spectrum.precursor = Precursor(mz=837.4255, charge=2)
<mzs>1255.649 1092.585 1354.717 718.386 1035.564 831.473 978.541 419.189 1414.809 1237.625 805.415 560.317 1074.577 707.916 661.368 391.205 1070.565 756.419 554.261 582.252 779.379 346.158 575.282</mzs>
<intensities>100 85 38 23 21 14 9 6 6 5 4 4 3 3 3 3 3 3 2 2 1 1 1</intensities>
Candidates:
- TAM(+15.99)VYGGFLGTSANLR (0.99)
Modified residues: oxidation on M3
Chemical formula: C73H116N20O23S
Monoisotopic mass: 1672.8243 Da
Precursor error: +7.3 ppm
Cleavages seen: 9 of 15
Fragment matches:
560.317 → y5
575.282 → b6-CH4SO
661.368 → y6
718.386 → y7
779.379 → b8-CH4SO
831.473 → y8
978.541 → y9
1035.564 → y10
1074.577 → y11-H2O
1092.585 → y11
1255.649 → y12
1354.717 → y13

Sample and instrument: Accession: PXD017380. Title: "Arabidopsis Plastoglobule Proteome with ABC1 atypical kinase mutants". The sample was obtained from Arabidopsis thaliana. Sample details: strain: Col-0; time: 2.5 weeks growth; medium: soil, 16 hour photoperiod. enzyme=trypsin. Instrument | Q Exactive.